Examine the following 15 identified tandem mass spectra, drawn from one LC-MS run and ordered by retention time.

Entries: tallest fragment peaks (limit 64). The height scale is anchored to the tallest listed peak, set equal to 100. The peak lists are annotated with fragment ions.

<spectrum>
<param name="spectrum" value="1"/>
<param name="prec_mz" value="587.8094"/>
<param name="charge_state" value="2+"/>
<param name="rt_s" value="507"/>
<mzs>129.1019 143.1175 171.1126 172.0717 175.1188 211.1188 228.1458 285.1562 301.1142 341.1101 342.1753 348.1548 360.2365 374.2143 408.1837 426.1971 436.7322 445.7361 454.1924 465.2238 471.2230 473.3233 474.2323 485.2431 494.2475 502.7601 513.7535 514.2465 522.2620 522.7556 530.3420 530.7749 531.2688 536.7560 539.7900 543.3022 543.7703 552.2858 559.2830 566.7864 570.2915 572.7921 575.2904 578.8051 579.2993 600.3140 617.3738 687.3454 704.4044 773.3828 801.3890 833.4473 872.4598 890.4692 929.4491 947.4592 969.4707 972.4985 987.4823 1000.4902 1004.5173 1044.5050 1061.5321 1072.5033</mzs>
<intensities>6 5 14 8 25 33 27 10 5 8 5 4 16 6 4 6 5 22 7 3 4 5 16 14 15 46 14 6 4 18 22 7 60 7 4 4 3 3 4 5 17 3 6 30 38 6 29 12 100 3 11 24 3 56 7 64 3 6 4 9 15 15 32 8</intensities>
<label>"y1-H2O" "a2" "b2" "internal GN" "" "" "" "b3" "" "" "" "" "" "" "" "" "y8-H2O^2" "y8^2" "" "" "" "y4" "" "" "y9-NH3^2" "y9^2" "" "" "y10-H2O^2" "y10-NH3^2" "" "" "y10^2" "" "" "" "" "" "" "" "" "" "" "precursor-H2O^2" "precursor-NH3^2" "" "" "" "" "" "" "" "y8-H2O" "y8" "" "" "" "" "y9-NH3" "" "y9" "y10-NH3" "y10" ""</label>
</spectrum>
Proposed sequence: LGNNSDTGIRK, probable
Further peaks fit a co-eluting peptide: ARPYSPEQAR/2 at m/z 587.80, with y1 175.1188, b2 228.1458, y3 374.2143, b5 575.2904, y5 600.3140, y6 687.3454, b7 801.3890, b8 929.4491, y8 947.4592, b9 1000.4902

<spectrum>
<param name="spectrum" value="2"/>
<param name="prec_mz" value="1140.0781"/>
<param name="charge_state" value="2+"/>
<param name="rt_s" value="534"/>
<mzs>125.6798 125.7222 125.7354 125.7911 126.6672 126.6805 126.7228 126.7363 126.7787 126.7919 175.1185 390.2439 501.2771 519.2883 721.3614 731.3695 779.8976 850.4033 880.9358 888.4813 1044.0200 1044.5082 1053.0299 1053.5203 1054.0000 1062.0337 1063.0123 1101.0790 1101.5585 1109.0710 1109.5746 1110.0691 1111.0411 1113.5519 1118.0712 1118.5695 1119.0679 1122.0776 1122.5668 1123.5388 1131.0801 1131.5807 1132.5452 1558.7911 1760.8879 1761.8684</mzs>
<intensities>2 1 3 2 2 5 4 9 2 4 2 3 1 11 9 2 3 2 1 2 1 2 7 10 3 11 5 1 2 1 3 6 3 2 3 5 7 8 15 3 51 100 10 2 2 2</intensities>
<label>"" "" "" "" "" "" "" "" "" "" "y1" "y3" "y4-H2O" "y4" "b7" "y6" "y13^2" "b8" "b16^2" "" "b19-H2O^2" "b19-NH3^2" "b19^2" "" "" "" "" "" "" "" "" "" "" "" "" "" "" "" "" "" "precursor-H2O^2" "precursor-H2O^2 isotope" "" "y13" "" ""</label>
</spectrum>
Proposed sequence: AVQLHGDEGRETVRPDESKR, probable

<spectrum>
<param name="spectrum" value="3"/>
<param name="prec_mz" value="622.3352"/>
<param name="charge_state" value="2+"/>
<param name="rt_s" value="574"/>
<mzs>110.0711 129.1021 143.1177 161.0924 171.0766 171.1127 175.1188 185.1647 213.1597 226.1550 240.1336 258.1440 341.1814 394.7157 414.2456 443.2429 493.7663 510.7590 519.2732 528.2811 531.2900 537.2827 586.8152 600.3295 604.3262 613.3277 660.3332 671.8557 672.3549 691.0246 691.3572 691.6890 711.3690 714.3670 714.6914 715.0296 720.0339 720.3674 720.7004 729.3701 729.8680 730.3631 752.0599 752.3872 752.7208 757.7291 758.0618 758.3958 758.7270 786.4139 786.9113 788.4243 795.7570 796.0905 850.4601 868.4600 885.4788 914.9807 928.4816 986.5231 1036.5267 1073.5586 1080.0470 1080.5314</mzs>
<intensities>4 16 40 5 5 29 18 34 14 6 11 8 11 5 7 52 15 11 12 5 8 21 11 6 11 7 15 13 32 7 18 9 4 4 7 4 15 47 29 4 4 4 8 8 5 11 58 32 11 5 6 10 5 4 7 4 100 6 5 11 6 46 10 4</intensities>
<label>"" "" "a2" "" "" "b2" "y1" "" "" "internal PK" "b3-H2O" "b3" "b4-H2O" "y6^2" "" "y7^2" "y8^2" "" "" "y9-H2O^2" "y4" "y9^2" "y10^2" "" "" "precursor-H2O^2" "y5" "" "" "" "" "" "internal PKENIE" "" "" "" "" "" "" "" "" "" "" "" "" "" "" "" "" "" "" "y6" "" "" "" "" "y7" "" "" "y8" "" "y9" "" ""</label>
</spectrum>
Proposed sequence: AVSTPKENIER, secure

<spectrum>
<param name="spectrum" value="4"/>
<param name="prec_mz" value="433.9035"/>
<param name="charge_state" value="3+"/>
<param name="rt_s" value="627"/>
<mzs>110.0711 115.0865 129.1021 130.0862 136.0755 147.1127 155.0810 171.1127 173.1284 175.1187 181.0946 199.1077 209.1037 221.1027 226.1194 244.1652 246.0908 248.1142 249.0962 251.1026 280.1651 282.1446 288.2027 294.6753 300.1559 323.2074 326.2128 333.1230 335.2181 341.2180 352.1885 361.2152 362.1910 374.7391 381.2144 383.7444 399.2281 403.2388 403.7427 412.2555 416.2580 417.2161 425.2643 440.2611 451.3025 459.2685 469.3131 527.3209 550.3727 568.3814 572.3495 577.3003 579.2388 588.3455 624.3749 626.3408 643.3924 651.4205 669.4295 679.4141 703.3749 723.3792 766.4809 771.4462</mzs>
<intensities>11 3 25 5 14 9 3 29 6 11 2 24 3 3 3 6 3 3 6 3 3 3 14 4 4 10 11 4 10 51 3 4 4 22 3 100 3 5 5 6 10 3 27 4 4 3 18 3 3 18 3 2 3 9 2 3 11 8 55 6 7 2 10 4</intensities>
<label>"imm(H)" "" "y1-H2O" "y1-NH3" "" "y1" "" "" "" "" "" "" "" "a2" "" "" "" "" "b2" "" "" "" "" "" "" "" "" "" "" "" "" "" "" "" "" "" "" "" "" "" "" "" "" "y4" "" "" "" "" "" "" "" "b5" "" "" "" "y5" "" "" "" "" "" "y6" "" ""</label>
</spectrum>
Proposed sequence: (pyro)-QHLKSPWGHVK, probable

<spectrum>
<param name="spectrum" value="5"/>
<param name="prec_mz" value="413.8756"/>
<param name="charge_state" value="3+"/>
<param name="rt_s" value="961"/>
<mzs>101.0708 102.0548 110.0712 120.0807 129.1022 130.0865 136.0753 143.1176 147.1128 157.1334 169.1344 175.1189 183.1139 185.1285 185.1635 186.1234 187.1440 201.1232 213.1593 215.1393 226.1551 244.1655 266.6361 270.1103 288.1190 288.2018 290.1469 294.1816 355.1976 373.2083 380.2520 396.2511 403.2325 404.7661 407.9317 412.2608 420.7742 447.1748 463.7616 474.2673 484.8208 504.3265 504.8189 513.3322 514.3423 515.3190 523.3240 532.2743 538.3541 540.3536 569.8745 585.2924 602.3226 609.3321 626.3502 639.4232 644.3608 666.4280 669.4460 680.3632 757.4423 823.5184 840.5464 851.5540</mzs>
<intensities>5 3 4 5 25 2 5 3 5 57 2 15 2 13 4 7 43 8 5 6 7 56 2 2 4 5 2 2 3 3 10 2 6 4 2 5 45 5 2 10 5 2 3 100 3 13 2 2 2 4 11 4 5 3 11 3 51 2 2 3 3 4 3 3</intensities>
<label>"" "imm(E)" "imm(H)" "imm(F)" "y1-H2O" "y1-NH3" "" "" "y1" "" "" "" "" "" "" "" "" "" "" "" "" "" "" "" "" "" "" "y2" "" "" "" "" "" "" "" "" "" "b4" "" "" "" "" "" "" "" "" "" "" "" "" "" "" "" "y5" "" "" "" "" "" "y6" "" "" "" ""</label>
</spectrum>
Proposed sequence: DGHHIAESVFK, probable

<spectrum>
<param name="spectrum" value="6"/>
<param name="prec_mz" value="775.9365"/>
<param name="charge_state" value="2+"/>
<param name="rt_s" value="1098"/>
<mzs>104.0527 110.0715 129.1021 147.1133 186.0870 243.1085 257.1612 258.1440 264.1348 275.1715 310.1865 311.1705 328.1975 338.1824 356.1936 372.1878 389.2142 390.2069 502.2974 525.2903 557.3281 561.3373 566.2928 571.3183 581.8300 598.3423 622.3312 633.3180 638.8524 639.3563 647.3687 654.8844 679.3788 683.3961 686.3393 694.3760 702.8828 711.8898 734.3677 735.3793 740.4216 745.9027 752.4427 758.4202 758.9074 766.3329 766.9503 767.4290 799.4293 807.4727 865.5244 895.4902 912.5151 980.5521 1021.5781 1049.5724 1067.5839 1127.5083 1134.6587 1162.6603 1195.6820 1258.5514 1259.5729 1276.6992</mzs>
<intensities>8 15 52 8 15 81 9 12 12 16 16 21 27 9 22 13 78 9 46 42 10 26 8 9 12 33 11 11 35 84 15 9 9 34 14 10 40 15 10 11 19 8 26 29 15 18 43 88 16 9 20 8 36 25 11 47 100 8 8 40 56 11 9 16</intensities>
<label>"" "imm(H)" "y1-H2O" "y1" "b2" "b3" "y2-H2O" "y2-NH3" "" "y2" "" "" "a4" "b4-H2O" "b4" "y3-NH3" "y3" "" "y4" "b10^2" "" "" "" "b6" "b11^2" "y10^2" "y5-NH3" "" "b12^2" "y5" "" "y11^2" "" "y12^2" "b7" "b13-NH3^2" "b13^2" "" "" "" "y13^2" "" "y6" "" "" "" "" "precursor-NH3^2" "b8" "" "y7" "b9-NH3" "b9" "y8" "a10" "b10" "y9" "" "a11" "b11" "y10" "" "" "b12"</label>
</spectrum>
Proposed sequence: ANGLKSDLIHINQK, secure

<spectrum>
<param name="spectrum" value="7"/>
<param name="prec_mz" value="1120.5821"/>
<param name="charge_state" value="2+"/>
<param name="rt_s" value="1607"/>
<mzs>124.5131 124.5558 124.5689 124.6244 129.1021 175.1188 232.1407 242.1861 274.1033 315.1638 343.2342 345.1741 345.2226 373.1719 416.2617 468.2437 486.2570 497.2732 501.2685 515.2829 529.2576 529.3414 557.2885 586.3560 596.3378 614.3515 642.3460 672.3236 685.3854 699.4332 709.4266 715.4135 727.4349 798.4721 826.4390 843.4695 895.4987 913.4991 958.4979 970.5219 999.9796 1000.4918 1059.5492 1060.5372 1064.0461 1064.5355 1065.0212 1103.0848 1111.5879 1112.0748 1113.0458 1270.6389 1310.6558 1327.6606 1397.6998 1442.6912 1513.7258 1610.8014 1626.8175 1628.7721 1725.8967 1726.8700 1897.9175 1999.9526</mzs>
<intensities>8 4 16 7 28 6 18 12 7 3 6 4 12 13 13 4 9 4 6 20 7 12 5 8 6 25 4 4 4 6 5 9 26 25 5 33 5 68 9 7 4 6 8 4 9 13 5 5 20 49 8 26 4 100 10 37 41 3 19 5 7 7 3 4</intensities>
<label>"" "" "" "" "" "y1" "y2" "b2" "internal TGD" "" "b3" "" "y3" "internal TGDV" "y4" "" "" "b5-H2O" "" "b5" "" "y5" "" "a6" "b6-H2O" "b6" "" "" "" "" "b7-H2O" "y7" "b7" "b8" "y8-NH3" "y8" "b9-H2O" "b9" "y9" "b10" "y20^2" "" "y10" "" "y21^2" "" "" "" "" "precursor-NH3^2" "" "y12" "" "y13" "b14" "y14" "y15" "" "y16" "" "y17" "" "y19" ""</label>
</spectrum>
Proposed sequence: IKTGDVLADGPNTDQGELALGR, secure

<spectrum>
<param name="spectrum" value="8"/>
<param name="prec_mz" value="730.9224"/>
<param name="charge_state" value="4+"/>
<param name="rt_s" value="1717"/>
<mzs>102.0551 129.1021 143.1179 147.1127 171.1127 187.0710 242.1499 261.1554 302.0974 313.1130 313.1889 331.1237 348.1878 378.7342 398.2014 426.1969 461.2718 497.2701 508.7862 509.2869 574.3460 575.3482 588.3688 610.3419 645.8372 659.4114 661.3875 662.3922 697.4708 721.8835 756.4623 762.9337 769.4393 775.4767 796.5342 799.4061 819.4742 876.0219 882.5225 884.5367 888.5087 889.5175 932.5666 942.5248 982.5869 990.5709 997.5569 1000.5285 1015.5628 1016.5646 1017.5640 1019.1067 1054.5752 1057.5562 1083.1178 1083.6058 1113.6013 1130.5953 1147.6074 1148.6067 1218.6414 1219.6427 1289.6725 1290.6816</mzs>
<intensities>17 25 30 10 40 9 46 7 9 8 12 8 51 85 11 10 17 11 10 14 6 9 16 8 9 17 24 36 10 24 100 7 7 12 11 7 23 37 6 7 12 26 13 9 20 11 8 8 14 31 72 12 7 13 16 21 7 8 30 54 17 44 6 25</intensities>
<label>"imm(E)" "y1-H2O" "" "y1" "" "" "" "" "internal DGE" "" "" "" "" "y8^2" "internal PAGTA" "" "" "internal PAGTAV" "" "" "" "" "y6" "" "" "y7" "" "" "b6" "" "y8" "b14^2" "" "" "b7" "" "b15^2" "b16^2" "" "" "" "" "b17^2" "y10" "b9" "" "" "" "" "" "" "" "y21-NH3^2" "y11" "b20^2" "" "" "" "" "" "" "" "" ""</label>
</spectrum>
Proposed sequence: KVKVEIVGEPEKTSLLLDGEPAGTAVLK, probable

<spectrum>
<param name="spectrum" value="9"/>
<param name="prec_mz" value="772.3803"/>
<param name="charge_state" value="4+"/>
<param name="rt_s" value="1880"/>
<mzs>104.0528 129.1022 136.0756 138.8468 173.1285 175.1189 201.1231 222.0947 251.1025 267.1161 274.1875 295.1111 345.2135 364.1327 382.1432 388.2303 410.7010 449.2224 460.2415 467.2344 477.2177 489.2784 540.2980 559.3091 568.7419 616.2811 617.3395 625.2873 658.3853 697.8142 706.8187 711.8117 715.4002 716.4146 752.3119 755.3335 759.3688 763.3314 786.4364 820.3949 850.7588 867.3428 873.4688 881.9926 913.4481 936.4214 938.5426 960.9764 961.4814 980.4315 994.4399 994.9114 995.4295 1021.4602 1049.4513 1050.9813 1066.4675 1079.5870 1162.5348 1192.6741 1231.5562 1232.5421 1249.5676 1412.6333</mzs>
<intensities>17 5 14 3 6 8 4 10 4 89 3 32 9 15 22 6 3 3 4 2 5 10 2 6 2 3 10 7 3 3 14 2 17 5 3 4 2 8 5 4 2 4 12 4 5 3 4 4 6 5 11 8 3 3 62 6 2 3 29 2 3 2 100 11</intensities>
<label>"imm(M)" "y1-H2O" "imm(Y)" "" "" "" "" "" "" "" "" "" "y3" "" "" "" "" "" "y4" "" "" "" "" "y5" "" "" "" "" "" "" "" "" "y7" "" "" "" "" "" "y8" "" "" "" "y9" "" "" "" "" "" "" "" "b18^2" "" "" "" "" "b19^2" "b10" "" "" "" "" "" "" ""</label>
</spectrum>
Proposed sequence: GMKNTAEGYNVATDKYEDLLSAGVVDPTK, probable

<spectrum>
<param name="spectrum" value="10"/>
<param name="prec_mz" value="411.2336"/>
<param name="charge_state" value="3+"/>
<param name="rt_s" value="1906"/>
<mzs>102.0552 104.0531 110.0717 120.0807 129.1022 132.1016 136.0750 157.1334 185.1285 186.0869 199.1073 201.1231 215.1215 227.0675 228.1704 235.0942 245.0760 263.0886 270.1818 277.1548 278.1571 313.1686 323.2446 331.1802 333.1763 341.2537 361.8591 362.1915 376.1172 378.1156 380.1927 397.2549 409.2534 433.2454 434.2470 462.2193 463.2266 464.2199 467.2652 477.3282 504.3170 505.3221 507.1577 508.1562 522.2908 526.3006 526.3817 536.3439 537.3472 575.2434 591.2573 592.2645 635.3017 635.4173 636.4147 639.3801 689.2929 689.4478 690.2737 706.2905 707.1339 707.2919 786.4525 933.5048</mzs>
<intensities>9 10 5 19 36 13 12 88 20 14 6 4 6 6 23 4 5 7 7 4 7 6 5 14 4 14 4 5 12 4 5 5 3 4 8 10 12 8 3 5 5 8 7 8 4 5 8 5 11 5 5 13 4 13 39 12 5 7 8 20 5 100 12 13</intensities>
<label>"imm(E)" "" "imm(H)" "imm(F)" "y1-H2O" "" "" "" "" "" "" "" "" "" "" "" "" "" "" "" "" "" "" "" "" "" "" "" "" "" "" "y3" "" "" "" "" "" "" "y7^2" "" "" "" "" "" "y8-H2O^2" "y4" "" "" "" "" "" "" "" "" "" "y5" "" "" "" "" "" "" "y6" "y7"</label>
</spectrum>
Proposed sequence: IGQFFLEHLK, probable

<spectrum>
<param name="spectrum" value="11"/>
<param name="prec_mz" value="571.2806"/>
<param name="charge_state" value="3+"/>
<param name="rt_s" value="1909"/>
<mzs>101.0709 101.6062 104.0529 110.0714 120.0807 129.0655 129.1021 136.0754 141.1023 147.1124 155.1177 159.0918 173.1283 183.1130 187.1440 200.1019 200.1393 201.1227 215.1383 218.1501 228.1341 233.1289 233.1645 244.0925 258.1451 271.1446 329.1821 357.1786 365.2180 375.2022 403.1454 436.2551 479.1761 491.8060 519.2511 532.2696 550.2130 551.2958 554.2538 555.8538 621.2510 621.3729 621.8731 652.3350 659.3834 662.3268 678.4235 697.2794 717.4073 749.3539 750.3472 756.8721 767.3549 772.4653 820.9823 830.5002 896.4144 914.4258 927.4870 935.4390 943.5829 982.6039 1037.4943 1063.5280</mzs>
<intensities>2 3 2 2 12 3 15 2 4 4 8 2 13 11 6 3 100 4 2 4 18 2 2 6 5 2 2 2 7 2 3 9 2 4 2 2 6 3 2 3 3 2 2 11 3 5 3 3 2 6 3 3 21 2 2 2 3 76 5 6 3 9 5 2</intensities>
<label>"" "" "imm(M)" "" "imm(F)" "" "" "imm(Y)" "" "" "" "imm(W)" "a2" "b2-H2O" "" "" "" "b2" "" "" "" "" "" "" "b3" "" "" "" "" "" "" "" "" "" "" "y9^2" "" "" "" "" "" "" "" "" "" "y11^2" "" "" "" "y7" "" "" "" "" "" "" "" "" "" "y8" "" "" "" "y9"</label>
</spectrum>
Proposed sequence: SIGMPYKWGGFDTPR, probable
Further peaks fit a co-eluting peptide: AGDLLMKPLLENLRK/3 at m/z 571.00, with b2 129.0655, y1 147.1124, b3 244.0925, b4 357.1786, y5 659.3834, y6 772.4653, y8 982.6039

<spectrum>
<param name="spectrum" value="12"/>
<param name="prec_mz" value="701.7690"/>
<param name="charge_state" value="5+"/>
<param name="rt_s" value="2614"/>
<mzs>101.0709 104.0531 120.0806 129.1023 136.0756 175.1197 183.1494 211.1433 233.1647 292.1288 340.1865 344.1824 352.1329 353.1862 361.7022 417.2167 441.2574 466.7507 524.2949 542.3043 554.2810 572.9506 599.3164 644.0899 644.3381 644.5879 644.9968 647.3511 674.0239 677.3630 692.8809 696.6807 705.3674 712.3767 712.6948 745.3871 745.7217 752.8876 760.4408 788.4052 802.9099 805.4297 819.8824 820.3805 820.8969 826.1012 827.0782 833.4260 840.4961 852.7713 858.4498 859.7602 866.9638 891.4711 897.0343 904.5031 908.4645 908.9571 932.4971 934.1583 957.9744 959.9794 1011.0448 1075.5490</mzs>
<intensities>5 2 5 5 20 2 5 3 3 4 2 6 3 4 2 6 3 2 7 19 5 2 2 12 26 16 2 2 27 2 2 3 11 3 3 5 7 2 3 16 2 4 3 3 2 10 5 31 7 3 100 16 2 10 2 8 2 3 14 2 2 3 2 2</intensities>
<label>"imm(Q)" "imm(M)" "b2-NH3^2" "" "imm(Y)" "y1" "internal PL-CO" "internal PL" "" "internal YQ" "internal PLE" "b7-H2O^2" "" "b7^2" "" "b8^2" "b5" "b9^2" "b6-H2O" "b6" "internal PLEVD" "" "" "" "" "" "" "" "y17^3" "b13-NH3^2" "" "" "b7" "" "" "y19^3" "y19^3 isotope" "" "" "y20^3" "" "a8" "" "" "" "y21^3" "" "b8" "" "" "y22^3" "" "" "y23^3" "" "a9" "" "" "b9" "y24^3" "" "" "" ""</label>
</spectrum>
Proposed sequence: RVGGATYQVPLEVDPARSESLAMRWIVNYAR, probable

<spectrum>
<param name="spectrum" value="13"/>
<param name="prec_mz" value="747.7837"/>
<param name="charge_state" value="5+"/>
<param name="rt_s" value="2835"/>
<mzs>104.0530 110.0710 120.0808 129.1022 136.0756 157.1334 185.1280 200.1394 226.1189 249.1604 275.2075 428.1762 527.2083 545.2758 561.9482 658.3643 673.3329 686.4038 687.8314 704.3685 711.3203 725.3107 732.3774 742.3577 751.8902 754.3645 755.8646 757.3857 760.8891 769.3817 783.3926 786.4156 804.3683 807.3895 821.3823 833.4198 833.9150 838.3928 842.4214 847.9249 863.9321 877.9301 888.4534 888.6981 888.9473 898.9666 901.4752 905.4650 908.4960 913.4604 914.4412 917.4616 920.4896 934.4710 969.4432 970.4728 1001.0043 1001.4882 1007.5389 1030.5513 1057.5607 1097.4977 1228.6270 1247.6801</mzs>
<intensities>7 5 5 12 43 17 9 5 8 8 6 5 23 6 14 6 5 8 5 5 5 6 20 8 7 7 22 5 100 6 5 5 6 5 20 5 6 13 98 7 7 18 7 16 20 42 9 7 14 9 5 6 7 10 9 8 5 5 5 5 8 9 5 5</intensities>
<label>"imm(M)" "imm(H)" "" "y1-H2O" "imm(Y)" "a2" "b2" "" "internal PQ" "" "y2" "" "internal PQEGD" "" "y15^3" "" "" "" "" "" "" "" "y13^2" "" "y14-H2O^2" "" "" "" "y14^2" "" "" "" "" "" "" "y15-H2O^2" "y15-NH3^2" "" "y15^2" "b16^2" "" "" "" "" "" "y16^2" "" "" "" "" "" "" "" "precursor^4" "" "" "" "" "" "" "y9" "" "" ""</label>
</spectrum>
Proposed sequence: ALPQEGDPTLMQKIGDMILYGGSYVHETASKEKK, probable

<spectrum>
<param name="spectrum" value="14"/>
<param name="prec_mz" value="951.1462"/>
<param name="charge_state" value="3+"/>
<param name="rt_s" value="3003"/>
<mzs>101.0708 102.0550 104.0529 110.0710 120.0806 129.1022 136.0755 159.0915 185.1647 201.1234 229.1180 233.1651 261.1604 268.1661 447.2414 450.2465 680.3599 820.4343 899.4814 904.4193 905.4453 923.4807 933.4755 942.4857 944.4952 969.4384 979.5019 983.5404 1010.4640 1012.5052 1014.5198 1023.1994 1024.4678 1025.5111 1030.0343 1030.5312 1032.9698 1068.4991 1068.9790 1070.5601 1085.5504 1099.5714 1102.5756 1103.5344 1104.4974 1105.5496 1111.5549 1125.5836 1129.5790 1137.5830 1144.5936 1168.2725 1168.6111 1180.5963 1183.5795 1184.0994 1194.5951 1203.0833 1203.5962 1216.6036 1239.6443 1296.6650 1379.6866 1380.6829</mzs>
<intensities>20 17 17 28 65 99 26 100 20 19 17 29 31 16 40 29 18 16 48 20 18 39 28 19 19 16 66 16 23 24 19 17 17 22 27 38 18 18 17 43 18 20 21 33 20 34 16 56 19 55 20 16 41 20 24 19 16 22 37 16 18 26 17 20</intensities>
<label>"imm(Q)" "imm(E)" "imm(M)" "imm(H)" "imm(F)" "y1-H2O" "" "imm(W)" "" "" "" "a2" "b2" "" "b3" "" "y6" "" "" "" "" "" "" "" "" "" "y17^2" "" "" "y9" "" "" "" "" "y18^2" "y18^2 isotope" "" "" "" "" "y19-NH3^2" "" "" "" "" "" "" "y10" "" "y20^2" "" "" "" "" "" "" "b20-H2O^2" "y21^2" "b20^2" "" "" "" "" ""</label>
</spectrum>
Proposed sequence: LFWMSQTPVEQEHIINAFSFELGK, probable

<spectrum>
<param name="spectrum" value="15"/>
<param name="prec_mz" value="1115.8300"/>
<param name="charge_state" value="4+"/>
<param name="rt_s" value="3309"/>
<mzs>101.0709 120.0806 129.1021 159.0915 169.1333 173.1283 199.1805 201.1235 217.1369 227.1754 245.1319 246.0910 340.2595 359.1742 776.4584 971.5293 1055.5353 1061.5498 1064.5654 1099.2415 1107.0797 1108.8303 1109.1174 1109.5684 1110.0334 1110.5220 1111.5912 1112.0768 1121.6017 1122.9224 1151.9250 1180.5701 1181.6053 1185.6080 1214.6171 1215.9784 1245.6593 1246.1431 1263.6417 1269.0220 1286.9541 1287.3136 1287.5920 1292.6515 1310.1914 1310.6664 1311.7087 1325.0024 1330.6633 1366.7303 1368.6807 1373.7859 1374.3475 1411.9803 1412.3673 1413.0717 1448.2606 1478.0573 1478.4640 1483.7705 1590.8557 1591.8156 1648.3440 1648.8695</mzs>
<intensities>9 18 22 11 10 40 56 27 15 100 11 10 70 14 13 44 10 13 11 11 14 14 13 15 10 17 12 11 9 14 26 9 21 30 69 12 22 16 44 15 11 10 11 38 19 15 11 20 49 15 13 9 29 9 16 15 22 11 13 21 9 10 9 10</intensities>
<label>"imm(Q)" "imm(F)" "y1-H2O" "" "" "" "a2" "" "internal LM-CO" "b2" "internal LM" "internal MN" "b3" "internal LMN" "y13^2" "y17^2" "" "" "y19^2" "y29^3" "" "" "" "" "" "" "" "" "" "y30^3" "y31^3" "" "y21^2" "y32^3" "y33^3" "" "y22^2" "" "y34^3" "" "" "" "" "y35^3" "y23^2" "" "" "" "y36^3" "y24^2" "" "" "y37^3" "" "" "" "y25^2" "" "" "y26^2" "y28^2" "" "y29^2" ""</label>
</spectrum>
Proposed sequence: LLLMNSFSTSADTLAYLEKYAADGFADRAEVELLQNRVPK, secure

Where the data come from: The material is from Akkermansia muciniphila ATCC BAA-835. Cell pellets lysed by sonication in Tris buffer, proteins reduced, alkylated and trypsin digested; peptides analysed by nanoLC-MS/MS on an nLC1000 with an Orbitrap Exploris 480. Sample details: strain: MucT (ATCC BAA-835); material: cells; medium: basal medium; treatment: vehicle control; time: 12 h. Proteolytic enzyme: trypsin. Spectra were acquired by HCD fragmentation; the instrument was Orbitrap Exploris 480.